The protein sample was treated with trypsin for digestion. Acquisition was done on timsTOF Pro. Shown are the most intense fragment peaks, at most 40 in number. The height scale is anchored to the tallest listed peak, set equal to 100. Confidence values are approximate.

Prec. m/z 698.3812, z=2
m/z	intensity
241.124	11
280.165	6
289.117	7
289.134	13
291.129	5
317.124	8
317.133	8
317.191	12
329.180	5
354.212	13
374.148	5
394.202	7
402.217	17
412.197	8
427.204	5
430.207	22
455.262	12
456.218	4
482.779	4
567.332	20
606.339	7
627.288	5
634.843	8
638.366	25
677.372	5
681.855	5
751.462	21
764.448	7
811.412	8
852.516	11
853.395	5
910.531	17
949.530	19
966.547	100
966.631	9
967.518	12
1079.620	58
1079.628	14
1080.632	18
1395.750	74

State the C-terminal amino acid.
That is arginine (R).

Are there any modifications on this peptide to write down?
The answer is no.

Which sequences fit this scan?
1. GAGMIGGTLAHIAAR: 0.99

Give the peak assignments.
317.124 -> b(4), 317.191 -> y(3), 329.180 -> internal IGGT, 402.217 -> a(5), 412.197 -> b(5)-H2O, 430.207 -> b(5), 455.262 -> y(9)²⁺, 567.332 -> y(5), 627.288 -> b(8)-H2O, 638.366 -> y(6), 751.462 -> y(7), 811.412 -> b(10)-H2O, 852.516 -> y(8), 949.530 -> y(10)-NH3, 966.547 -> y(10), 1079.628 -> y(11), 1080.632 -> y(11) iso1, 1395.750 -> precursor

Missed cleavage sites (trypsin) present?
Count: 0.

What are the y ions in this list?
y3, y5, y6, y7, y8, y9, y10 and y11.

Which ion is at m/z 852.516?
m/z: 852.516 | Ion: y(8) | Description: the last 8 residues (TLAHIAAR), charge 1+